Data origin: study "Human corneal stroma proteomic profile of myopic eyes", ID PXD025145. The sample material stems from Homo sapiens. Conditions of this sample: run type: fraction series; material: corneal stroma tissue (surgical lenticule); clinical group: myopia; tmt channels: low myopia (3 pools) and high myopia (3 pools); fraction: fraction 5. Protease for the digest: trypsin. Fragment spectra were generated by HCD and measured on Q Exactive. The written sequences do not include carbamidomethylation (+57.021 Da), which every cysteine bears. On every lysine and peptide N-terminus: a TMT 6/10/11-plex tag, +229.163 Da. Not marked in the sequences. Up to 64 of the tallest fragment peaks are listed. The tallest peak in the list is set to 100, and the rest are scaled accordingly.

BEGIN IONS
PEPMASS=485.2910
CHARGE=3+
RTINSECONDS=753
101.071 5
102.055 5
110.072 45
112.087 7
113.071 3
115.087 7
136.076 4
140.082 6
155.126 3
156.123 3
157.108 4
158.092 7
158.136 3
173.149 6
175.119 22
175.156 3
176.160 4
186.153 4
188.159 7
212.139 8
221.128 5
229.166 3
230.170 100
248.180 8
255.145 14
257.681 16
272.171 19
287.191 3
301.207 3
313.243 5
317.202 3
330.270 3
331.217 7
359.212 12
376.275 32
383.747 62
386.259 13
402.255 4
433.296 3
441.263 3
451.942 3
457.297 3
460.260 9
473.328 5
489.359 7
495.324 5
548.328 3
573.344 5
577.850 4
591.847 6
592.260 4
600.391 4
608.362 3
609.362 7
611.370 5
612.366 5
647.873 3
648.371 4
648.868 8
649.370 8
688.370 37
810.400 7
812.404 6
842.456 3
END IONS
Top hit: ETLDHKPR
Confidence: probable
Alternative assignments: none in contention
Mods: only the fixed ones
Chemical formula: C58[13C]8H110N16[15N]2O18
Theoretical neutral mass: 1452.8455 Da
Explained intensity: 58%
Cleavages seen: 6 of 7
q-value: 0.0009
Protein match: Dolichyl-diphosphooligosaccharide--protein glycosyltransferase subunit STT3B (STT3B, Q8TCJ2)
Organism: Homo sapiens
Ion assignments: y1 175.119, y2 272.171, y4++ 383.747, y5++ 441.263, y7++ 548.328, b1 359.212, b2 460.260, b3 573.344, b4 688.370, b6++ 591.847, y1-H2O 157.108, y1-NH3 158.092, y2-NH3 255.145, a1 331.217, imm(E) 102.055, imm(H) 110.072, imm(R-NH3) 112.087, cleaved tag 230.170